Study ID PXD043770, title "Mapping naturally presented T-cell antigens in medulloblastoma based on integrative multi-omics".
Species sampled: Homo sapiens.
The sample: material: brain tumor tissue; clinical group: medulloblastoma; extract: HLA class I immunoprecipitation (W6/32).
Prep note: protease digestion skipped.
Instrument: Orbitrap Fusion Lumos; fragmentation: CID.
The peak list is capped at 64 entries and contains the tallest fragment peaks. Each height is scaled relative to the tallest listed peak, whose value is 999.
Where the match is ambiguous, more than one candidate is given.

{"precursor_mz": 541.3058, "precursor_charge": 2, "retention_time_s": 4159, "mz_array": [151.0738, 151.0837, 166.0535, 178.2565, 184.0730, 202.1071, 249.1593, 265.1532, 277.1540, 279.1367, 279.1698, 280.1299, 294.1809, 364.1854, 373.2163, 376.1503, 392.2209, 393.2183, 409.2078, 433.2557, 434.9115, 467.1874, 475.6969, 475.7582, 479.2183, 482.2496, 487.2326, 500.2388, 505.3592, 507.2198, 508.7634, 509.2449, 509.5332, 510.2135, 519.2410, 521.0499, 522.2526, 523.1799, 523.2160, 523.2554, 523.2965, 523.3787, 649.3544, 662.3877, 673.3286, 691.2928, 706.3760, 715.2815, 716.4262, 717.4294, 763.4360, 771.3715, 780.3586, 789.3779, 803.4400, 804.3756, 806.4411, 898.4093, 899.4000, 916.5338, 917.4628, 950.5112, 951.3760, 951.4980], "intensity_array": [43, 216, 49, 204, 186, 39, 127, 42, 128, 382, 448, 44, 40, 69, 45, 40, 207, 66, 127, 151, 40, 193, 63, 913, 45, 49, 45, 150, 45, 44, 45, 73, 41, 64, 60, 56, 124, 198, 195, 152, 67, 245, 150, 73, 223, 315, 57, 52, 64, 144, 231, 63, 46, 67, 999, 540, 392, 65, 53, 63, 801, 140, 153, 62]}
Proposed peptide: RYLATTPFL, strong, 85% or something else, very weak, 15%
Calculated mass: 1080.5968 Da
Mass error: +0.2 ppm
Intensity explained: 28%
Bond coverage: 3 of 8
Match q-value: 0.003
Protein: Transient receptor potential cation channel subfamily M member 3 (TRPM3, Q9HCF6)
Protein positions: 1528-1536
Taxon: Homo sapiens
Observed mass: 1080.597 Da
Residues the ladder does not order: R1-L3, A4-P7
Annotated peaks:
| m/z | ion |
|---|---|
| 279.1698 | y2 |
| 649.3544 | y6 |
| 433.2557 | b3 |
| 803.4400 | b7 |
| 950.5112 | b8 |
| 475.7582 | b8++ |
| 393.2183 | b7-H2O++ |